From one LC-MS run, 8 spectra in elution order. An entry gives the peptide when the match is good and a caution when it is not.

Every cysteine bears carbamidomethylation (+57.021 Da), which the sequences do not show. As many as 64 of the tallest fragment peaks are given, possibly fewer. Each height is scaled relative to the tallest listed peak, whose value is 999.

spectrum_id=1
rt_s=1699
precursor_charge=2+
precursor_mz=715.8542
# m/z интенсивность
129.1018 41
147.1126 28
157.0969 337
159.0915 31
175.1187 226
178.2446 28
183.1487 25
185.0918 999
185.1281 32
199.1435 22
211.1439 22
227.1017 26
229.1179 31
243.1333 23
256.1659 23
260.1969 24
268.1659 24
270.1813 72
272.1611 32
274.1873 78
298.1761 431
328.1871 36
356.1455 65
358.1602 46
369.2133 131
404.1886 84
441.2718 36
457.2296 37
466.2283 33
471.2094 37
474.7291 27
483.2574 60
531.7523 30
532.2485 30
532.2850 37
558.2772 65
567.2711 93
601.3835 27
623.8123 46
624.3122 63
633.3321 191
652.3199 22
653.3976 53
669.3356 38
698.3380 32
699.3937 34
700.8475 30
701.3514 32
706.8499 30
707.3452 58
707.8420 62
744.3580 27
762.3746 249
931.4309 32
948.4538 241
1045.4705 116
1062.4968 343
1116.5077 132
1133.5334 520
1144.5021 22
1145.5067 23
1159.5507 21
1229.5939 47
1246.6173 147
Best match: [Delta:H(2)C(2)]-SAIANWETKNDR 0.85
Backbone bonds with an ion: 9 of 11
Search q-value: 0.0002
Source protein: Large ribosomal subunit protein uL22 (rplV, A0A0H5B632)
Protein's organism: Prevotella intermedia
Assigned peaks:
ion	m/z
a2+	157.0969
imm. W	159.0915
y1+	175.1187
b2+	185.0918
internal-AI	185.1281
internal-AIA	256.1659
a3+	270.1813
b3+	298.1761
b4+	369.2133
y3+	404.1886
b5-NH3+	466.2283
y7++	474.7291
b5+	483.2574
y8++	531.7523
y4+	532.2850
y9++	567.2711
y10++	623.8123
y10++ M+1	624.3122
y5+	633.3321
b6+	669.3356
parent-H2O++	706.8499
parent-NH3++	707.3452
parent-NH3++ M+1	707.8420
y6-H2O+	744.3580
y6+	762.3746
y7-NH3+	931.4309
y7+	948.4538
y8-NH3+	1045.4705
y8+	1062.4968
y9-NH3+	1116.5077
y9+	1133.5334
y10-NH3+	1229.5939
y10+	1246.6173

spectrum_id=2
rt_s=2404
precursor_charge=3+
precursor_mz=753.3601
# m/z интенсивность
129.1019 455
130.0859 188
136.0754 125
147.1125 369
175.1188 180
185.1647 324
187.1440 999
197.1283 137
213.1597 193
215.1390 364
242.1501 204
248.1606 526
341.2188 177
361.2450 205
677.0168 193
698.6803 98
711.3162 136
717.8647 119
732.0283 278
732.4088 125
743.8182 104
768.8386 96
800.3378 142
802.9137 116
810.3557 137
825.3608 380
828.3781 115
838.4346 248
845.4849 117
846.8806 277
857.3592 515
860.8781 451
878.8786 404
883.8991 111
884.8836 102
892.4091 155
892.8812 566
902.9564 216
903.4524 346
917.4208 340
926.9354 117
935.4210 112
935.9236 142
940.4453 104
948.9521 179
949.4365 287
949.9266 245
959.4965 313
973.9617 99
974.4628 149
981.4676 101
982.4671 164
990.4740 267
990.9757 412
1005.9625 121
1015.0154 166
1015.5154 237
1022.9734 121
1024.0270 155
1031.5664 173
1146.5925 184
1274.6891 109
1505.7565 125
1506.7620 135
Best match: TLM[Oxidation]LQNATINSEDNNAILTK with a calcium ion in place of two protons (+37.947 Da); the site is not settled 0.40
Assigned peaks:
ion	m/z
y1-H2O+	129.1019
y1-NH3+	130.0859
y1+	147.1125
a2+	187.1440
b2-H2O+	197.1283
b2+	215.1390
y2+	248.1606
y3+	361.2450
parent-CH4SO+++	732.0283
y15++	828.3781
y16-NH3++	883.8991
y16++	892.4091
y17-NH3++	940.4453
y17++	948.9521

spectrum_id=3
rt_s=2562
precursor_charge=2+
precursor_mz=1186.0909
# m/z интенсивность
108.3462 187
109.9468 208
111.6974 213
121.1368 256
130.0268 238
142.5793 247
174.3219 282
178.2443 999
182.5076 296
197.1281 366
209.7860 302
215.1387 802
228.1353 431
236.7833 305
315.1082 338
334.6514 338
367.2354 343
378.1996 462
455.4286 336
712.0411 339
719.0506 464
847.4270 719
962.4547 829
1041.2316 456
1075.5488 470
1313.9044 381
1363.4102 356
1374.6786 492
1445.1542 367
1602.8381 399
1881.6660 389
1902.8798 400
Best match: ITINPASDNAADIIN[Deamidated]ANGNIGSSK 0.85
Backbone bonds with an ion: 6 of 23
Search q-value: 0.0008
Assigned peaks:
ion	m/z
b2-H2O+	197.1281
b2+	215.1387
y4+	378.1996
y9+	847.4270
y10+	962.4547
y11+	1075.5488
y14+	1374.6786

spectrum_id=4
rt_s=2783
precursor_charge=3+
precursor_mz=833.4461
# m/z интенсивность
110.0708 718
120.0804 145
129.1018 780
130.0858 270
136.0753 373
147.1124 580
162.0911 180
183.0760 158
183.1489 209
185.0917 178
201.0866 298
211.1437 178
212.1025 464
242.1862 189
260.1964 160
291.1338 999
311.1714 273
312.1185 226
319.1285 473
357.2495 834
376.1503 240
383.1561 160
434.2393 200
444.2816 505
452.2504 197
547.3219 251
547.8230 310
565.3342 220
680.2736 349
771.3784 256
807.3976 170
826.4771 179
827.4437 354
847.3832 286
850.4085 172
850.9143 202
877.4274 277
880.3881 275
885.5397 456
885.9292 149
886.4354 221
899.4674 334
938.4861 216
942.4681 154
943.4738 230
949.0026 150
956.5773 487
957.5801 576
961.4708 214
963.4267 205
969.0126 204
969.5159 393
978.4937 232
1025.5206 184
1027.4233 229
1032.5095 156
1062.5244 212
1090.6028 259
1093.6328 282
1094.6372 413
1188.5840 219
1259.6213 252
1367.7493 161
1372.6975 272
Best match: E[Methyl]YGE[Methyl]DKVIAVCIHASALAVSPLK 0.20 or EYGE[Methyl]D[Methyl]KVIAVCIHASALAVSPLK 0.05 or E[Methyl]YGED[Methyl]KVIAVCIHASALAVSPLK 0.05
Assigned peaks for the first candidate:
ion	m/z
imm. H	110.0708
y1-H2O+	129.1018
y1-NH3+	130.0858
imm. Y	136.0753
y1+	147.1124
y2-H2O+	242.1862
y2+	260.1964
y3+	357.2495
y4+	444.2816
y11++	547.3219
y11++ M+1	547.8230
b14++	807.3976
parent-H2O+++	827.4437
b15++	850.9143
b16-H2O++	877.4274
y9+	885.5397
b16++	886.4354
y10+	956.5773
y10+ M+1	957.5801
b18++	978.4937
y11+	1093.6328

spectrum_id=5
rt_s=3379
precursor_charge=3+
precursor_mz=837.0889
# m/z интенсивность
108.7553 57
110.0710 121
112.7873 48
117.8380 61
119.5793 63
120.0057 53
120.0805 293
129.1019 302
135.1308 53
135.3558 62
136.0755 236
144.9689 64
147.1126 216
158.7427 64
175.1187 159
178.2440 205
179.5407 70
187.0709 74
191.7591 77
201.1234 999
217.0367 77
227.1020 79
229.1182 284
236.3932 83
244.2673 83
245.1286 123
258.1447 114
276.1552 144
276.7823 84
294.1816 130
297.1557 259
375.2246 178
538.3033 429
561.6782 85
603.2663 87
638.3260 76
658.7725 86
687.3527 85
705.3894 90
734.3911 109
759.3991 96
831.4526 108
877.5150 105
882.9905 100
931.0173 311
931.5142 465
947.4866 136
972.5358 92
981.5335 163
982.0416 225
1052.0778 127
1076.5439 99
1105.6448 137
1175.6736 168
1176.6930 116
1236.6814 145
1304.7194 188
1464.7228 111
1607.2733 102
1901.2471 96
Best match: DLN[Deamidated]GM[Oxidation]TPAQFLEALNKNFIVEK 0.65 or DLNGM[Oxidation]TPAQ[Deamidated]FLEALNKNFIVEK 0.20
Assigned peaks for the first candidate:
ion	m/z
imm. F	120.0805
y1-H2O+	129.1019
y1+	147.1126
a2+	201.1234
b2+	229.1182
y2-H2O+	258.1447
y2+	276.1552
internal-PAQ	297.1557
y3+	375.2246
y7+	877.5150
y16++	931.0173
y16++ M+1	931.5142
y17-H2O++	972.5358
y17++	981.5335
y17++ M+1	982.0416
y10+	1175.6736
y11+	1304.7194

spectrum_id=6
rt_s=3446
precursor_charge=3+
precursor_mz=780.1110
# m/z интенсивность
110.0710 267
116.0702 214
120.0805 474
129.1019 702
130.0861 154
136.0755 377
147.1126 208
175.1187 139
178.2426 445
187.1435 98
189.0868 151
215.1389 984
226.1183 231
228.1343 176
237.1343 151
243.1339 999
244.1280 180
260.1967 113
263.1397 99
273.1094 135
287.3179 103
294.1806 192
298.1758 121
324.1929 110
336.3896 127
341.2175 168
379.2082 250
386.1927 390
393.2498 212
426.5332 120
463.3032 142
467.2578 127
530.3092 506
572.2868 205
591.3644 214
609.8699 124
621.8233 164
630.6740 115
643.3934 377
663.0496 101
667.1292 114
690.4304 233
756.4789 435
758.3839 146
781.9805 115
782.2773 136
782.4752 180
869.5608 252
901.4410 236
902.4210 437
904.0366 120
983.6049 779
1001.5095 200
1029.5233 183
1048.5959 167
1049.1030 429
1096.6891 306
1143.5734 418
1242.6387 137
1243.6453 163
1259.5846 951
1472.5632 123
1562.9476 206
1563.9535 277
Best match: LEE[Methyl]FDKPGVNVINIIIHVFK 0.90
Backbone bonds with an ion: 14 of 19
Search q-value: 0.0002
Assigned peaks:
ion	m/z
imm. H	110.0710
imm. F	120.0805
y1-H2O+	129.1019
y1-NH3+	130.0861
y1+	147.1126
a2+	215.1389
internal-IN	228.1343
internal-HV	237.1343
b2+	243.1339
internal-DK	244.1280
internal-EE[Methyl]	273.1094
y2+	294.1806
internal-INI	341.2175
b3+	386.1927
y3+	393.2498
internal-IIHV	463.3032
y4+	530.3092
b10++	572.2868
b11++	621.8233
y5+	643.3934
y6+	756.4789
y14++	781.9805
y14++ M+1	782.4752
y7+	869.5608
y8+	983.6049
b9+	1029.5233
y18++	1048.5959
y9+	1096.6891
b10+	1143.5734
b11+	1242.6387
b11+ M+1	1243.6453
y14+	1562.9476
y14+ M+1	1563.9535

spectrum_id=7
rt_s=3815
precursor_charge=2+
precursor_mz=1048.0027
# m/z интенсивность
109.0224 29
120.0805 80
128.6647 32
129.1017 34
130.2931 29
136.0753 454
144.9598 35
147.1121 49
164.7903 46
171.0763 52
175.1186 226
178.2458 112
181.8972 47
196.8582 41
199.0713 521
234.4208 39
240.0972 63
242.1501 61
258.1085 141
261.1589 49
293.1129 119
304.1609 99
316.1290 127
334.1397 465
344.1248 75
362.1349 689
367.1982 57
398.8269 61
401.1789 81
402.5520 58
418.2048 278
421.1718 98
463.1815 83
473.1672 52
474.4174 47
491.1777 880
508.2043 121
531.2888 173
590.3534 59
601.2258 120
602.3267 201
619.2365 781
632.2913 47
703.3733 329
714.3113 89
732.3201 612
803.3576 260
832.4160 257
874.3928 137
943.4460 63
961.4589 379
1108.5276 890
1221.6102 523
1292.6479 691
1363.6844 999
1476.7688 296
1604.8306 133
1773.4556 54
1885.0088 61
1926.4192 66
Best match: [Delta:H(2)C(2)]-DGYEQIAALFEETAINER 0.90
Backbone bonds with an ion: 16 of 17
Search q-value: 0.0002
Assigned peaks:
ion	m/z
imm. F	120.0805
imm. Y	136.0753
a2+	171.0763
y1+	175.1186
b2+	199.0713
internal-EQ-H2O	240.0972
internal-QI	242.1501
internal-EQ	258.1085
internal-LF	261.1589
internal-YE	293.1129
y2+	304.1609
a3+	334.1397
b3-H2O+	344.1248
b3+	362.1349
y3-NH3+	401.1789
y3+	418.2048
internal-YEQ	421.1718
a4+	463.1815
b4-H2O+	473.1672
b4+	491.1777
y4+	531.2888
b5-H2O+	601.2258
y5+	602.3267
b5+	619.2365
y6+	703.3733
b6-H2O+	714.3113
b6+	732.3201
b7+	803.3576
y7+	832.4160
b8+	874.3928
y8-H2O+	943.4460
y8+	961.4589
y9+	1108.5276
y10+	1221.6102
y11+	1292.6479
y12+	1363.6844
y13+	1476.7688
y14+	1604.8306

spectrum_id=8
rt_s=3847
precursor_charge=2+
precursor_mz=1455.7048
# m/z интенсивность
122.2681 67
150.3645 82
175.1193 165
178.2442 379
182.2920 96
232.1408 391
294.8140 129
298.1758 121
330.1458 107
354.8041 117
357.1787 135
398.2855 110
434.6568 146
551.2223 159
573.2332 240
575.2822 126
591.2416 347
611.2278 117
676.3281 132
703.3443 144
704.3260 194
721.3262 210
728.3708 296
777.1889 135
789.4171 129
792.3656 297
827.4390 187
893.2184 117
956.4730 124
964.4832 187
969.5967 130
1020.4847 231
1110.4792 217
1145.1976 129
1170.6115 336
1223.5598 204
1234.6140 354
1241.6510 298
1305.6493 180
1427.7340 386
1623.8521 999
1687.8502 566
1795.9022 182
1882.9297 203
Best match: IPSYNQ[Deamidated]LFSGDPVWATLEVAGLGM[Oxidation]DGR 0.90 or IPSYN[Deamidated]QLFSGDPVWATLEVAGLGM[Oxidation]DGR 0.05
Backbone bonds with an ion: 13 of 26
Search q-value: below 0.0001
Assigned peaks for the first candidate:
ion	m/z
y1+	175.1193
y2+	232.1408
b3+	298.1758
y3-NH3+	330.1458
internal-NQ[Deamidated]L	357.1787
y5+	551.2223
b5+	575.2822
internal-PSYNQ[Deamidated]	591.2416
a6+	676.3281
b6+	704.3260
y7+	721.3262
y8-CH4SO+	728.3708
y8+	792.3656
y9-CH4SO+	827.4390
b8+	964.4832
y10+	1020.4847
y12-CH4SO+	1170.6115
b11+	1223.5598
y12+	1234.6140
y13-CH4SO+	1241.6510
y13+	1305.6493
y14-CH4SO+	1427.7340
y16-CH4SO+	1623.8521
y16+	1687.8502
y18-CH4SO+	1795.9022
y19-CH4SO+	1882.9297

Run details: The sample under study is from Prevotella intermedia ATCC 25611 = DSM 20706. Experimental condition: strain: ATCC 25611; medium: brain-heart infusion and tryptic soy broth with hemin, vitamin K and cysteine; time: 24 h growth. Cleavage enzyme: trypsin. Data acquired on Orbitrap Fusion Lumos.